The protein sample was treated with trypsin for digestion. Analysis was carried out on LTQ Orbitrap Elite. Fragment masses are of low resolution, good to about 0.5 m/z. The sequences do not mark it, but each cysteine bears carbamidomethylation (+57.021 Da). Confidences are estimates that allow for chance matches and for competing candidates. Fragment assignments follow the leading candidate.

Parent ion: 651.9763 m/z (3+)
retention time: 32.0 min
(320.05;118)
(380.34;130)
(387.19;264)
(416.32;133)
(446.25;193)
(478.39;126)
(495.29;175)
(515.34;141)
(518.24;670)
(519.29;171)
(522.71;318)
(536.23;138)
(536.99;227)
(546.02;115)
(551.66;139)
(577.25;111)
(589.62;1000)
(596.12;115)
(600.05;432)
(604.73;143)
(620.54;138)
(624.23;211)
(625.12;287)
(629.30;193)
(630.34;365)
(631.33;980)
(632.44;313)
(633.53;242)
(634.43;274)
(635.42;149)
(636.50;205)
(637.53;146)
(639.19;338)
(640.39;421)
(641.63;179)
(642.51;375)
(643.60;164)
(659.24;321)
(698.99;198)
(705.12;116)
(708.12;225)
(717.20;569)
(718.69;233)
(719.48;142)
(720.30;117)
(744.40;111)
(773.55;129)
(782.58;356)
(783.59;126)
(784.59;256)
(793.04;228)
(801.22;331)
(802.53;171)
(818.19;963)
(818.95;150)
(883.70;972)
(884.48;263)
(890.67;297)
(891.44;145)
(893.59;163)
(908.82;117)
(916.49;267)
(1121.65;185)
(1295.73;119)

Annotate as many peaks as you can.
b3 320.05 | y3 387.19 | y4 518.24 | y4 13C 519.29 | y9 2+ 522.71 | b11 2+ 577.25 | y16 3+ 589.62 | y11 2+ 600.05 | y5 631.33 | y5 13C 632.44 | b6 659.24 | y13 2+ 717.20 | y6 744.40 | y14-H2O 2+ 773.55 | y14 2+ 782.58 | b15 2+ 784.59 | y15 2+ 818.19 | y16 2+ 883.70 | b17 2+ 890.67 | y8 916.49 | y12 1295.73

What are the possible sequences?
GMMAMHPPGKDGLLMPDR
Assignment confidence: near certain, 99%